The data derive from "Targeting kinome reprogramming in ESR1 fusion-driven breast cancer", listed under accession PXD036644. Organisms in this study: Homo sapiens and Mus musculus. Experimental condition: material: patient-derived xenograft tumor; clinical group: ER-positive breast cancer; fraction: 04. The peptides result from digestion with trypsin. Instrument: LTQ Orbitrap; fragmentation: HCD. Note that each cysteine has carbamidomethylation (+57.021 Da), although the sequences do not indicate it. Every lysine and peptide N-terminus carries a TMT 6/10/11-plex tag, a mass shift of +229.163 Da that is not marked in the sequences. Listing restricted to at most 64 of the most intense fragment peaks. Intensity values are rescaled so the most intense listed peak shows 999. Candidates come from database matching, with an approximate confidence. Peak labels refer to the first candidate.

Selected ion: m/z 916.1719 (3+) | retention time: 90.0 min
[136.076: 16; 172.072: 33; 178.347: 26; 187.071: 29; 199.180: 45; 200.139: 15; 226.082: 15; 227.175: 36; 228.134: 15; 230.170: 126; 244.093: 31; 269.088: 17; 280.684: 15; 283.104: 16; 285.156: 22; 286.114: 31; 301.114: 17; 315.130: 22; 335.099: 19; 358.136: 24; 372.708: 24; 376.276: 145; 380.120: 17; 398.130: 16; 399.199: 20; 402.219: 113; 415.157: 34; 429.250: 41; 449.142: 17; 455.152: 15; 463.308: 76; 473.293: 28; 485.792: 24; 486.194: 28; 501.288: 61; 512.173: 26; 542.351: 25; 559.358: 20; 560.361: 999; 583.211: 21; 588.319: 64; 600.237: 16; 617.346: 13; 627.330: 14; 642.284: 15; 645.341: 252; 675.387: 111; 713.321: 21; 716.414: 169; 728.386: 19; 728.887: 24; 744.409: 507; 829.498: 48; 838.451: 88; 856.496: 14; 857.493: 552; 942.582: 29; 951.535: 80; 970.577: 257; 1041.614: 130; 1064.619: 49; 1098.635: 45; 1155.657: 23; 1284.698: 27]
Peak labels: y1 +K 376.28 | y2 +S 463.31 | y3 +P 560.36 | y3^2 280.68 | y4 +D 675.39 | y5 +Y 838.45 | y6 +L 951.54 | y7 +I 1064.62 | b2 +GD 402.22 | b3 +V 501.29 | b4 +S 588.32 | b5 +G 645.34 | b6 +V 744.41 | b7 +L 857.49 | b8 +I 970.58 | b9 +A 1041.61 | b10 +G 1098.64 | b11 +G 1155.66 | b12 +E 1284.70 | y3-H2O 542.35 | b5-H2O 627.33 | a3 473.29 | a5 617.35 | a6 716.41 | a7 829.50 | a8 942.58 | internal-NG 172.07 | internal-GE 187.07 | internal-LI-CO 199.18 | internal-NI-CO 200.14 | internal-EN-H2O 226.08 | internal-LI 227.18 | internal-NI 228.13 | internal-EN 244.09 | internal-GEN-H2O 283.10 | internal-GNI 285.16 | internal-NGN 286.11 | internal-GEN 301.11 | internal-AGGE 315.13 | internal-GGEN 358.14 | internal-NGNI 399.20 | internal-ENGN 415.16 | imm. Y 136.08 | cleaved tag 230.17
Possible peptides:
1. GDVSGVLIAGGENGNIILYDPSK (99%)
Theoretical neutral mass: 2745.4955 Da
Error: -0.6 ppm
Intensity explained: 91%
Cleavages seen: 18 of 22
Precursor neutral mass: 2745.494 Da